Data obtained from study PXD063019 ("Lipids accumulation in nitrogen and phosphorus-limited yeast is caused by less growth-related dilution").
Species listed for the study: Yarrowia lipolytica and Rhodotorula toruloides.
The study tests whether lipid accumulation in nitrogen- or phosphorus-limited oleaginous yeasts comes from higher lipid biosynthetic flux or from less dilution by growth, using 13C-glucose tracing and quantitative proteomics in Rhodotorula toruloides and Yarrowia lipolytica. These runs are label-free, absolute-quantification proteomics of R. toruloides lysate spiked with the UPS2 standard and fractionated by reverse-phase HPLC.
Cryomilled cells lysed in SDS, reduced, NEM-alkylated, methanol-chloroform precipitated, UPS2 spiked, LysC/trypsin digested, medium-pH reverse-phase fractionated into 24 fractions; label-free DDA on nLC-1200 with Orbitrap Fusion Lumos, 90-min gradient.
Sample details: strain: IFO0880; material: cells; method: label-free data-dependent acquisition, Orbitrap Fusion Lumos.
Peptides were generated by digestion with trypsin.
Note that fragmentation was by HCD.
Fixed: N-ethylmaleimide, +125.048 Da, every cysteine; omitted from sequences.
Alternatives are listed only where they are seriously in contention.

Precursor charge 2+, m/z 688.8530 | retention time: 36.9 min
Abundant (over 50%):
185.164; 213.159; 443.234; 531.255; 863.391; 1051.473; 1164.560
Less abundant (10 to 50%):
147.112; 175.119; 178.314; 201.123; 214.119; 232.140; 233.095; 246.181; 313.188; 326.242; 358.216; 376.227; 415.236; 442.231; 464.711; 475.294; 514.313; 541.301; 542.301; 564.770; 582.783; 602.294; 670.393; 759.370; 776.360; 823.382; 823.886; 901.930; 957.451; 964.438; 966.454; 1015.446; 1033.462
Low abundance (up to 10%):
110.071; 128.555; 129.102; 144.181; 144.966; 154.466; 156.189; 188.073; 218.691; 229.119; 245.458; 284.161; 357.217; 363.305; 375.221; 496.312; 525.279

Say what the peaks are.
175.12 is y1, 185.16 is a2, 201.12 is internal LS, 213.16 is b2, 232.14 is y2, 326.24 is b3, 496.31 is b5-18, 531.26 is y5, 582.78 is y12^2, 602.29 is y6, 776.36 is y8, 863.39 is y9, 964.44 is y10, 1033.46 is y11-18, 1051.47 is y11, 1164.56 is y12

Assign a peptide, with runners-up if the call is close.
LVLSTSSSAPSDGR
P(correct): 99%

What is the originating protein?
aspartyl aminopeptidase (FGENESH: predicted gene_9.382, A0A0K3CL40, Rhodotorula toruloides), residues 294 to 307; number of other genes with the same peptide: 1.